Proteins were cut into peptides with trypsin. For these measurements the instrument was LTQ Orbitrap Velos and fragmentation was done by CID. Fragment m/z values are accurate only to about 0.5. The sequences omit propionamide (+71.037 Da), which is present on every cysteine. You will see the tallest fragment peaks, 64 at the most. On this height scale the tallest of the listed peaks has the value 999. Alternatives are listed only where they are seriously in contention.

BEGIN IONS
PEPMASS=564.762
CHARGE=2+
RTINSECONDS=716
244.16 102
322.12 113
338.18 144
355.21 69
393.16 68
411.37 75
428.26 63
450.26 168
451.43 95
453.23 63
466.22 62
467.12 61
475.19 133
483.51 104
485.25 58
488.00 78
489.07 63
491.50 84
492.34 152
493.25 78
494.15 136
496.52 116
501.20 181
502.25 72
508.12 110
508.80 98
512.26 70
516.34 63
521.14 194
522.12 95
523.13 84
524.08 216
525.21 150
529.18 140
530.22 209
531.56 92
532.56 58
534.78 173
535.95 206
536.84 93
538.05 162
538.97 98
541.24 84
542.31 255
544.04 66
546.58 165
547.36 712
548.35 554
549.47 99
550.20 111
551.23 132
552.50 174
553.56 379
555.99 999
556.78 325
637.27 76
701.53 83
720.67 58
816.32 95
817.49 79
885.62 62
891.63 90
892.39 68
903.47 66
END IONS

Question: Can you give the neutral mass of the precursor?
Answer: A neutral mass of 1127.509 Da follows from (m/z − 1.00728) × 2.

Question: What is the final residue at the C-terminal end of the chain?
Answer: Lysine (K)

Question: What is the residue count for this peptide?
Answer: It contains 12 residues.

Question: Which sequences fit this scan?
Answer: GPASDGAAEEPK
Certainty: 99%

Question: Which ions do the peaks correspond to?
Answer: 244.16 [y2] | 355.21 [y3-H2O] | 428.26 [b5] | 488.00 [y10^2+] | 555.99 [prec-H2O^2+] | 701.53 [y7] | 816.32 [y8] | 903.47 [y9]

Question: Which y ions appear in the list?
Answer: y2, y7, y8, y9 and y10.

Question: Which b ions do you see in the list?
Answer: b5.

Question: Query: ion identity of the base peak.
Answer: The ion observed at m/z 555.99 is prec-H2O^2+. It represents the whole peptide after loss of water.

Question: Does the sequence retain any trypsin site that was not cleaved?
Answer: No missed sites.